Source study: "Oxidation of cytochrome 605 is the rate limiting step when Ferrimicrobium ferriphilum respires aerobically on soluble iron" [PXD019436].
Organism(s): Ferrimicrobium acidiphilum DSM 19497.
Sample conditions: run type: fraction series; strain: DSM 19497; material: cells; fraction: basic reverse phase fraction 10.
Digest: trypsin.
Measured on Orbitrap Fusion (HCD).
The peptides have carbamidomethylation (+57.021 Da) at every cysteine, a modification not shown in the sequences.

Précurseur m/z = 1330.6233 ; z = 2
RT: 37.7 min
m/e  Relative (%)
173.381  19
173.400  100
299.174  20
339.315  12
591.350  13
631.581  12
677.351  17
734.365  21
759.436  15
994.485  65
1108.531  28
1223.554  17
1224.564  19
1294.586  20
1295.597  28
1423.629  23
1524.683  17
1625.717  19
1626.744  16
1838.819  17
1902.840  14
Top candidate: IGQISFLEM(+15.99)TTEADNPYGSDGLASK
Match confidence: fairly confident
Formula: C114H178N28O43S
Monoisotopic mass: 2659.2323 Da
Share of listed intensity explained: 60%
Cleavages seen: 11 of 24
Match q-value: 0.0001
Protein's organism: Ferrimicrobium acidiphilum
Measured neutral mass: 2659.232 Da
Order taken from the database: I1-Q3, I4-L7, E8-M9, P16-Y17, S19-K25
Matched peaks: y7 = 677.351; y8 = 734.365; y10 = 994.485; y11 = 1108.531; y12 = 1223.554; y13 = 1294.586; y14 = 1423.629; y15 = 1524.683; y16 = 1625.717; b3 = 299.174; b7 = 759.436; y12 13C = 1224.564; y13 13C = 1295.597